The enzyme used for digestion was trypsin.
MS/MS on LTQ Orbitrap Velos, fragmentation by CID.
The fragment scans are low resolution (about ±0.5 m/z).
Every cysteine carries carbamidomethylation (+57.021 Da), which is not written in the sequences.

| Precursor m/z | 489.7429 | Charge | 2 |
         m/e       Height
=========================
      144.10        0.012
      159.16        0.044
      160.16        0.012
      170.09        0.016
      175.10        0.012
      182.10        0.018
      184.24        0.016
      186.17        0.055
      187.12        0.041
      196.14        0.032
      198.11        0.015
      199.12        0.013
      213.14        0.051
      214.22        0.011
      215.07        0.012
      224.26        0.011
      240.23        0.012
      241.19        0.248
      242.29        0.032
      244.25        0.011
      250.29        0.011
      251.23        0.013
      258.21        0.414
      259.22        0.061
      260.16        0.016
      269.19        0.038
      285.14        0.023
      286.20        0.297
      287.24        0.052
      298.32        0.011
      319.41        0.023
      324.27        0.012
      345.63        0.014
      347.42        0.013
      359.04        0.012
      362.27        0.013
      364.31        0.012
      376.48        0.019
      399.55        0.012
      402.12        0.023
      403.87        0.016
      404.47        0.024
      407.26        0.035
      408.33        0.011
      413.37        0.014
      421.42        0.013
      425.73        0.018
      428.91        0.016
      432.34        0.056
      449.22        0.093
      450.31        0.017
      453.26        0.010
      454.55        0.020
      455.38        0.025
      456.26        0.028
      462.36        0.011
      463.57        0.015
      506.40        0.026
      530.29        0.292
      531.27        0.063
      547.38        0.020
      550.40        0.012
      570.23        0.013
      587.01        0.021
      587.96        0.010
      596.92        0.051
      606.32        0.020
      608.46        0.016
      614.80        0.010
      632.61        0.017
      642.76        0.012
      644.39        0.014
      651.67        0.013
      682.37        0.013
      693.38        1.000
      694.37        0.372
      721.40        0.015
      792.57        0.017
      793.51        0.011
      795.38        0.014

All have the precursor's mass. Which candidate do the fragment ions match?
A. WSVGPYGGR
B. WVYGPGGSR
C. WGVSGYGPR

Final answer: B, WVYGPGGSR. Matched ions (b and y): 3 for A, 10 for B and 3 for C.

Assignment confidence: very high, 99%
Interpreted peaks: 258.21 a2, 269.19 b2-17, 286.20 b2, 449.22 b3, 450.31 b3 M+1, 455.38 y5-18, 456.26 y5-17, 506.40 b4, 530.29 y6, 531.27 y6 M+1, 693.38 y7, 694.37 y7 M+1